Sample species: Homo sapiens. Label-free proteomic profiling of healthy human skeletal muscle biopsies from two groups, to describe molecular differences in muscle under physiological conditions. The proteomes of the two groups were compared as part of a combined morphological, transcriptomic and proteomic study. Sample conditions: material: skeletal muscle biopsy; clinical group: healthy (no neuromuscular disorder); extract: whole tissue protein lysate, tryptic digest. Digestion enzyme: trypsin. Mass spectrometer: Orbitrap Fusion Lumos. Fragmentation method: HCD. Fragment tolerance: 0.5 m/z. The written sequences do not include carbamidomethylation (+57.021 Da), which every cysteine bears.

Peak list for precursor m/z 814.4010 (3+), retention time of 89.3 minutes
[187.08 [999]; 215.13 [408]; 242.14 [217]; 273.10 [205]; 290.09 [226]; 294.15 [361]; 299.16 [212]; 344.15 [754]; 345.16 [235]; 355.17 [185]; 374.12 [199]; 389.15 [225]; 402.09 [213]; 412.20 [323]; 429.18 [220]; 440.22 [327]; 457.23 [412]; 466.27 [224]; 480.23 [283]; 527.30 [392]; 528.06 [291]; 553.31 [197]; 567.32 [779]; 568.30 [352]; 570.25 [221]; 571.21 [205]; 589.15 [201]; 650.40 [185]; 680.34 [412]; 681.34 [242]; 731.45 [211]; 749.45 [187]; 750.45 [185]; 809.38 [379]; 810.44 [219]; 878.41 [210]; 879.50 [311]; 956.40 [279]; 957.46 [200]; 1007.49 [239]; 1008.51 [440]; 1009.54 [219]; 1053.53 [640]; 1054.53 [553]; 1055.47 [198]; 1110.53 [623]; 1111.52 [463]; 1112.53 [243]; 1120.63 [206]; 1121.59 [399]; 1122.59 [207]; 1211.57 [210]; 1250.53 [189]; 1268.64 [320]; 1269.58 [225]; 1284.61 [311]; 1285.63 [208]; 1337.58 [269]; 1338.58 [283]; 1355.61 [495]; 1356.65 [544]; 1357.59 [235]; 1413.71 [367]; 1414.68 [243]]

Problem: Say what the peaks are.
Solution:
294.15  y2 +FK
480.23  y3 +W
567.32  y4 +S
680.34  y5 +I
809.38  y6 +E
956.40  y7 +F
1053.53  y8 +P
527.30  y8(2+)
1110.53  y9 +G
1211.57  y10 +T
1268.64  y11 +G
1355.61  y12 +S
273.10  b3 +GTN
344.15  b4 +A
457.23  b5 +L
570.25  b6 +L
1338.58  y12-17
440.22  b5-17
553.31  b6-17
429.18  a5
568.30  y4+i
810.44  y6+i
957.46  y7+i
1111.52  y9+i
1269.58  y11+i

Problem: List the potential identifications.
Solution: GTNALLQCEVSGTGPFEISWFK
ID confidence: 0.99

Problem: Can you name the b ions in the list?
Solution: b3, b4, b5 and b6.

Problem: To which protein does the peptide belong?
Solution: Titin (TTN, Q8WZ42), residues 4772 to 4793.